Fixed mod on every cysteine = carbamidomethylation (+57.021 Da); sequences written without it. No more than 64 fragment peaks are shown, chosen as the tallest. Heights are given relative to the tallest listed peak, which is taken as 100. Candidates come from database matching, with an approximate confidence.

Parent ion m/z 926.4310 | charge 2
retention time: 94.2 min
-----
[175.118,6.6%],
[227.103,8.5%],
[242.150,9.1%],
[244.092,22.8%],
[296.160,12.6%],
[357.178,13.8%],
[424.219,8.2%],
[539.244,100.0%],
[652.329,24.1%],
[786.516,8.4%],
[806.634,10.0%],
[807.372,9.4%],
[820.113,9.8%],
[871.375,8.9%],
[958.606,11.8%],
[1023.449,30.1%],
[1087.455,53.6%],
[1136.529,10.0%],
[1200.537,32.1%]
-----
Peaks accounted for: y(1) +R 175.118, y(7) 871.375, y(9) +SE 1087.455, y(10) +L 1200.537, b(3) +(pyro)-QAL 296.160, b(4) +Q 424.219, b(5) +D 539.244, b(6) +L 652.329, y(7)-CH4SO 807.372, y(9)-CH4SO 1023.449, y(10)-CH4SO 1136.529, internal LQ 242.150, internal QD 244.092, internal LQD 357.178
Candidates:
1) (pyro)-QALQDLLSEYM(ox)NNTGR (0.90)
Formula: C77H122N22O29S | Calculated mass: 1850.8469 Da | Precursor error: +0.3 ppm | Cleavages seen: 7 of 15 | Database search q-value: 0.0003 | Precursor neutral mass: 1850.847 Da | Stretches of unproven order: Q1-L3, S8-E9, Y10-G15

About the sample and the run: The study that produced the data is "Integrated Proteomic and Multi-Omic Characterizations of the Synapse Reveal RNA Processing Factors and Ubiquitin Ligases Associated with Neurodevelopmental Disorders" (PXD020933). The study covers Homo sapiens and Mus musculus. Conditions of this sample: strain: hiPSC-derived induced neurons; material: induced neurons; time: 3 weeks; extract: postsynaptic density fraction. The protease used was trypsin. Fragmentation by HCD; spectra measured on Q Exactive.